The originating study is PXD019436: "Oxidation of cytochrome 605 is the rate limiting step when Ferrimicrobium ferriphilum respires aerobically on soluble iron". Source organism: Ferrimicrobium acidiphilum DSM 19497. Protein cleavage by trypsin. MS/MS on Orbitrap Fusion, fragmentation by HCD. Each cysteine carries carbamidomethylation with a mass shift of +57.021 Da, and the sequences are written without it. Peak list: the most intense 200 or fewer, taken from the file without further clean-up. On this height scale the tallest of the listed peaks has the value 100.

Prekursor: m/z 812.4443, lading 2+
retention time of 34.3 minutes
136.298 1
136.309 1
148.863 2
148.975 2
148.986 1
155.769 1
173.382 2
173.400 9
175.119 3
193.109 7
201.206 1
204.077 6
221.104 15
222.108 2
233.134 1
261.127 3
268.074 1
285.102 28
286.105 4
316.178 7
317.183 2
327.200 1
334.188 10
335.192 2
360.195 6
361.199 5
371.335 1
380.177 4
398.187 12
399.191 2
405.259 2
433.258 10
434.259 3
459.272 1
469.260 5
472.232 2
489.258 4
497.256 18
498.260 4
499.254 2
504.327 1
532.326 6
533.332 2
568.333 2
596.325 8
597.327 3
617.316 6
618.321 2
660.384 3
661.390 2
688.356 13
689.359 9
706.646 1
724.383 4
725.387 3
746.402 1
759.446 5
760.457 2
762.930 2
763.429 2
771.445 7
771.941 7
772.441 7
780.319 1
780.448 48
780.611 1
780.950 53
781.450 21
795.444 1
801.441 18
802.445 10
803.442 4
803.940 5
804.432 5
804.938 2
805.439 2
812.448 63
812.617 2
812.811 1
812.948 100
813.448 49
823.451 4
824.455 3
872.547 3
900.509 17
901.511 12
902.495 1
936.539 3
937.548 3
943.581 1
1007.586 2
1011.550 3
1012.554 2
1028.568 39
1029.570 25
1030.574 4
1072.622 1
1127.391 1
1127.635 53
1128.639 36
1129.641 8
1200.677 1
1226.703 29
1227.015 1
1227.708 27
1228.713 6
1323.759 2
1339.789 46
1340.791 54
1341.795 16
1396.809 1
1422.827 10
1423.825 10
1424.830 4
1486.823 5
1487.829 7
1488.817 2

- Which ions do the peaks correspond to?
  175.119 [y1]; 489.258 [y3]; 617.316 [y4]; 688.356 [y5]; 801.441 [y6]; 900.509 [y7]; 1028.568 [y8]; 1127.635 [y9]; 1226.703 [y10]; 1339.789 [y11]; 1486.823 [y12]; 285.102 [b2]; 398.187 [b3]; 497.256 [b4]; 596.325 [b5]; 724.383 [b6]; 823.451 [b7]; 936.539 [b8]; 472.232 [y3-NH3]; 1422.827 [y12-CH4SO]; 221.104 [b2-CH4SO]; 334.188 [b3-CH4SO]; 380.177 [b3-H2O]; 433.258 [b4-CH4SO]; 532.326 [b5-CH4SO]; 660.384 [b6-CH4SO]; 943.581 [b9-CH4SO]; 469.260 [a4]; 568.333 [a5]; 780.448 [prec-CH4SO^2]; 803.940 [prec-NH3^2]; 812.448 [prec^2]; 233.134 [int M[+15.9949]L-CO]; 261.127 [int M[+15.9949]L]; 360.195 [int M[+15.9949]LV]; 222.108 [b2-CH4SO M+1]; 286.105 [b2 M+1]; 335.192 [b3-CH4SO M+1]; 399.191 [b3 M+1]; 434.259 [b4-CH4SO M+1]; 498.260 [b4 M+1]; 533.332 [b5-CH4SO M+1]; 597.327 [b5 M+1]; 618.321 [y4 M+1]; 661.390 [b6-CH4SO M+1]; 689.359 [y5 M+1]; 725.387 [b6 M+1]; 780.950 [prec-CH4SO^2 M+1]; 781.450 [prec-CH4SO^2 M+2]; 802.445 [y6 M+1]; 803.442 [y6 M+2]; 812.948 [prec^2 M+1]; 813.448 [prec^2 M+2]; 824.455 [b7 M+1]; 901.511 [y7 M+1]; 937.548 [b8 M+1]; 1029.570 [y8 M+1]; 1030.574 [y8 M+2]; 1128.639 [y9 M+1]; 1129.641 [y9 M+2]; 1227.708 [y10 M+1]; 1228.713 [y10 M+2]; 1340.791 [y11 M+1]; 1341.795 [y11 M+2]; 1423.825 [y12-CH4SO M+1]; 1424.830 [y12-CH4SO M+2]; 1487.829 [y12 M+1]

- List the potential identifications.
  HM[+15.9949]LVVQVIAQQWR
Posterior probability: 0.99

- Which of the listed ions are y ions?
  y1, y3, y4, y5, y6, y7, y8, y9, y10, y11 and y12.

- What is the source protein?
  cytochrome-c oxidase (ctaC2, A0A0D8FR91), residues 150 to 162.